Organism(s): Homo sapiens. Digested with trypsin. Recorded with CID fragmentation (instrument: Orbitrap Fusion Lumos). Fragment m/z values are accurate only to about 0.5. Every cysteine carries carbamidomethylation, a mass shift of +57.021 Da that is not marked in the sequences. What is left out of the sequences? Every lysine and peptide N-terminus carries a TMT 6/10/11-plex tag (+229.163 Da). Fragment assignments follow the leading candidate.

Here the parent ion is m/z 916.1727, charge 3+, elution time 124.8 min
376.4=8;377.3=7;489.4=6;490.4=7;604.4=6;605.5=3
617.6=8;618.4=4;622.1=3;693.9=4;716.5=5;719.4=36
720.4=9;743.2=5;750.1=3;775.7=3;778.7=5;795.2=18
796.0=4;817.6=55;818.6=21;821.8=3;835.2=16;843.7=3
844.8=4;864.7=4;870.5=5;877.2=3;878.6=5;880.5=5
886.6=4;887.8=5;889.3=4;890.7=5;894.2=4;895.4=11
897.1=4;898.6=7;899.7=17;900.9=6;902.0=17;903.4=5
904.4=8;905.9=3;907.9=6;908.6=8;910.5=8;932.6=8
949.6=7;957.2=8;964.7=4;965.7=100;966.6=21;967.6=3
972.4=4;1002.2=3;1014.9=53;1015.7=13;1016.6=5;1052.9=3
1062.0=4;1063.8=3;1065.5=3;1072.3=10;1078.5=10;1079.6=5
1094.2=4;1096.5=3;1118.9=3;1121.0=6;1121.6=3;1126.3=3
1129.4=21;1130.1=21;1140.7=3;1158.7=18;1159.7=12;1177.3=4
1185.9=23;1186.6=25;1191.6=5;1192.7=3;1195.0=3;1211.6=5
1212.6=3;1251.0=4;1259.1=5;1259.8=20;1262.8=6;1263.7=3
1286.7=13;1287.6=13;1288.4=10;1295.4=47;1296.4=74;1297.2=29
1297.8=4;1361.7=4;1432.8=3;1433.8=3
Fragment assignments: 376.4 = y1 +K; 489.4 = y2 +L; 617.6 = y4 +GA; 716.5 = y5 +V; 817.6 = y6 +T; 932.6 = y7 +D; 1158.7 = y9 +PE; 835.2 = y14++; 899.7 = y15++ +E; 1014.9 = y17++ +TE; 1072.3 = y18++ +D; 1129.4 = y19++ +N; 1185.9 = y20++ +L; 490.4 = b2 +FL; 604.4 = b3 +N; 719.4 = b4 +D; 949.6 = b6 +TE; 1078.5 = b7 +E; 1191.6 = b8 +L; 1262.8 = b9 +A; 1361.7 = b10 +V; 1432.8 = b11 +A; 795.2 = b12++ +R; 965.7 = b15++ +PED; 1186.6 = b20++; 1140.7 = y9-H2O; 910.5 = precursor-H2O+++; 605.5 = b3 isotope; 618.4 = y4 isotope; 720.4 = b4 isotope; 818.6 = y6 isotope; 1079.6 = b7 isotope; 1159.7 = y9 isotope; 1192.7 = b8 isotope; 1263.7 = b9 isotope
Matches:
  FLNDTEELAVARPEDTVGALK, secure, 99%
Theoretical neutral mass: 2745.4955 Da
Precursor error: +0.3 ppm
Share of listed intensity explained: 52%
Protein match: Transmembrane and ubiquitin-like domain-containing protein 2 (TMUB2, Q71RG4)
Location: 180-200